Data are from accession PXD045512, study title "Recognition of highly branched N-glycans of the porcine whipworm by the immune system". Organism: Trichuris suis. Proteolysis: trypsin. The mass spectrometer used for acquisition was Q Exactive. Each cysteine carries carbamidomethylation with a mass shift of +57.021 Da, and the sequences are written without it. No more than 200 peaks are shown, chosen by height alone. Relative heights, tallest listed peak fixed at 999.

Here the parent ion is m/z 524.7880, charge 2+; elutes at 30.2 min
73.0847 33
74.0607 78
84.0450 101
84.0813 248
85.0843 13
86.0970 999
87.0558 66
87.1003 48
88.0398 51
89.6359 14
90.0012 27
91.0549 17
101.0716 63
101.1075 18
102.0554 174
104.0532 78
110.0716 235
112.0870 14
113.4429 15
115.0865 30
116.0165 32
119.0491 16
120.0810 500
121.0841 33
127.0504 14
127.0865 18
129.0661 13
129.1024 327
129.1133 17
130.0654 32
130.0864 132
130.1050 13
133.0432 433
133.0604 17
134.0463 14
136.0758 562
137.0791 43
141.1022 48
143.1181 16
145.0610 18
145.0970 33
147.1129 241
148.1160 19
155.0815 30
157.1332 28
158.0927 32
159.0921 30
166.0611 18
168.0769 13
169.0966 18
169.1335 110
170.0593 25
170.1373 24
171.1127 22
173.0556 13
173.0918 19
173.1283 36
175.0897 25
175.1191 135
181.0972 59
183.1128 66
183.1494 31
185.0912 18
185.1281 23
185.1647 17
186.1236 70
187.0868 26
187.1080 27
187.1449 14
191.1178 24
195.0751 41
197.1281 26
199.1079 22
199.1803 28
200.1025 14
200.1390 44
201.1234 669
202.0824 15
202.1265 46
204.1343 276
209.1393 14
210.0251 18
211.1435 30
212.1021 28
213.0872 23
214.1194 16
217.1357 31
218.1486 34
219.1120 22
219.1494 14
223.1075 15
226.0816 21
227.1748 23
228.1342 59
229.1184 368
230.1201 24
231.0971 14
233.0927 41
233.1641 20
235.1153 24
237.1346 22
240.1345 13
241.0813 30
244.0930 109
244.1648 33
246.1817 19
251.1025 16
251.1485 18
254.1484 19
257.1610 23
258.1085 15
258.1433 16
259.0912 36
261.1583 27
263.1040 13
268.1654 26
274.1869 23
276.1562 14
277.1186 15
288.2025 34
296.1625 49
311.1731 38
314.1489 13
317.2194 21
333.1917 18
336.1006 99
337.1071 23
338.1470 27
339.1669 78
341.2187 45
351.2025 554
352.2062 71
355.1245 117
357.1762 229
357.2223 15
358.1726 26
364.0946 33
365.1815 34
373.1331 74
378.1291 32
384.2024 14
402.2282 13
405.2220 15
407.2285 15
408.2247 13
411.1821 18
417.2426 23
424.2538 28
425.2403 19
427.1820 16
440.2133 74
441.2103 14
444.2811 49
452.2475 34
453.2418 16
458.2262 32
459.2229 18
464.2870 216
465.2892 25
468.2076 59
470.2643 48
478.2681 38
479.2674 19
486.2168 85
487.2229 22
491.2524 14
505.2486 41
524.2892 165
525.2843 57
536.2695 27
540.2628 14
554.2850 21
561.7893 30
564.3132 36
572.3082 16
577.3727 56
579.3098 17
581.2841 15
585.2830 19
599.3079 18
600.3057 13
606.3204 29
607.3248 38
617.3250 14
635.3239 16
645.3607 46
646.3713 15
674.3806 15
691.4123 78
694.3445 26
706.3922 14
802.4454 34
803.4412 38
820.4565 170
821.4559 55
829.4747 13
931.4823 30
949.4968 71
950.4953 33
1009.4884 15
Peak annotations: Q-NH3 immonium at 84.05; K-NH3 immonium at 84.08; K-NH3 immonium+i at 85.08; L/I immonium at 86.10; L/I immonium+i at 87.10; a1 at 88.04; Q immonium at 101.07; K immonium at 101.11; F immonium at 120.08; F immonium+i at 121.08; y1-H2O at 129.10; y1-NH3 at 130.09; y1 at 147.11; y1+i at 148.12; b2-H2O at 226.08; b2 at 244.09; y2 at 246.18; y3 at 317.22; b3-H2O at 339.17; b3 at 357.18; b4-H2O at 452.25; y4 at 464.29; y4+i at 465.29; b4 at 470.26; y5 at 579.31; b5 at 585.28
Sequence: DQLIDFAVK
Estimated confidence: 35%
Competing matches: VEGKSSTRGK (prob. 5%)
Precursor neutral mass: 1047.561 Da